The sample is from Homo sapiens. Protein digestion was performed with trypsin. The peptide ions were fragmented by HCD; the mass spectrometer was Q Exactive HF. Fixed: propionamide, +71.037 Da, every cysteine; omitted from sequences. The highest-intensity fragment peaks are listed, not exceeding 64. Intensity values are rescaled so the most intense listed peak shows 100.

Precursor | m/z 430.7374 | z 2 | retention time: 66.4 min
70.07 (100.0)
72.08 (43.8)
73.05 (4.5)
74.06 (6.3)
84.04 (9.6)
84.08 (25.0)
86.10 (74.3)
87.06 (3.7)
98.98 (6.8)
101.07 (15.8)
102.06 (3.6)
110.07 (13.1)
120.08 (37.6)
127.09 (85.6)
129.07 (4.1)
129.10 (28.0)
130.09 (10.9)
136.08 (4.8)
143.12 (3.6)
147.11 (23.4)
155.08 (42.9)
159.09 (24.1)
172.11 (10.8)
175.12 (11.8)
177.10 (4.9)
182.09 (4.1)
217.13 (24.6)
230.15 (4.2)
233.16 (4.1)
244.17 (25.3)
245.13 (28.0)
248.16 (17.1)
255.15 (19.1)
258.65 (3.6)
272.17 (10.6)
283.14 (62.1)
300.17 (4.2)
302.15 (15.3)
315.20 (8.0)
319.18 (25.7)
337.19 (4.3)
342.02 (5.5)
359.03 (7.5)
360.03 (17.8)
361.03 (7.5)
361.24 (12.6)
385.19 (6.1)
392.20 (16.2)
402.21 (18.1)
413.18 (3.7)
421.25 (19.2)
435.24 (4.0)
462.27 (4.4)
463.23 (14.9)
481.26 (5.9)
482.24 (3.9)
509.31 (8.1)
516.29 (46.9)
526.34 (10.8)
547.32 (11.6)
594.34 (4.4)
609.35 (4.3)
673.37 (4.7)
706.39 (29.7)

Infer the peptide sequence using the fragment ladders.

At charge 2+, a precursor m/z of 430.7374 gives a neutral mass of 859.460 Da.

y series from the C-terminal end, starting value H2O + H+ (19.018):
y1 147.11: +128.09 = K
y2 244.17: +97.06 = P
y3 315.20: +71.03 = A
y4 462.27: +147.07 = F
y5 609.35: +147.08 = F
y6 706.39: +97.04 = P
Subtracting the last y ion from MH+: 154.08 = a gap (could be G + P, in either order)

The steps fix <154.08>PFFAPK, where a mass stands for residues that they leave open.

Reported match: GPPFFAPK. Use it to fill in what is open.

Gap 154.08 -> GP (154.074)
Peptide mass: 859.459 Da (calculated).

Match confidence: firm, 99%
Fragment annotation: 70.07 imm. P, 84.08 imm. K-NH3, 120.08 imm. F, 127.09 a2+, 129.10 y1-H2O+, 130.09 y1-NH3+, 147.11 y1+, 155.08 b2+, 244.17 y2+, 315.20 y3+, 392.20 int(PFF), 462.27 y4+, 463.23 int(PFFA), 609.35 y5+, 706.39 y6+